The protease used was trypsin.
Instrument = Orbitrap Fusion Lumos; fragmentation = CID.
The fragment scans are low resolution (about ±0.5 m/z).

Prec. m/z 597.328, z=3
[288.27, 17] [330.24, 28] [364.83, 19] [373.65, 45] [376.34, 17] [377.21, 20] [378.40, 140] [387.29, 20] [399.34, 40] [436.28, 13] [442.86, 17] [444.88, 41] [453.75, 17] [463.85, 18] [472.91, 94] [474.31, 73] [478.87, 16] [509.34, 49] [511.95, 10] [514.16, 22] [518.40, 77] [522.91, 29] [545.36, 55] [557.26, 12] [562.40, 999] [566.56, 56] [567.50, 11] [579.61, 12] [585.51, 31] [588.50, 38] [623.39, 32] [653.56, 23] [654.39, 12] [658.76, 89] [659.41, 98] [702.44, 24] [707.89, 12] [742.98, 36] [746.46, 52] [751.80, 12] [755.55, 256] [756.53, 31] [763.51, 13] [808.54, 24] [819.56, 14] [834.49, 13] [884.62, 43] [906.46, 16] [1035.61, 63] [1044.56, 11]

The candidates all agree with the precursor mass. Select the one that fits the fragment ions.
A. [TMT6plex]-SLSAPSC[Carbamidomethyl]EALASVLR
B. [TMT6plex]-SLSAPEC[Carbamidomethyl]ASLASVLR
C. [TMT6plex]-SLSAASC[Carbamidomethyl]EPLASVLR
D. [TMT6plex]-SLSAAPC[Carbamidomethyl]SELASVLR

It's C: [TMT6plex]-SLSAASC[Carbamidomethyl]EPLASVLR. The matched b and y ions number 8 for A, 7 for B, 17 for C and 9 for D.

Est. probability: 99%
What each peak is: y7 at 755.55; y7++ at 378.40; b5 at 659.41; b11++ at 658.76; b8++ at 518.40; y4 at 474.31; b8 at 1035.61; y10++ at 566.56; y5 at 545.36; b6 at 746.46; b8-H2O++ at 509.34; y8 at 884.62; b7-H2O++ at 444.88; b4 at 588.50; b13-H2O++ at 742.98; b10++ at 623.39; y7 M+1 at 756.53; y9++ at 522.91; b14++ at 808.54; b12++ at 702.44; y3 at 387.29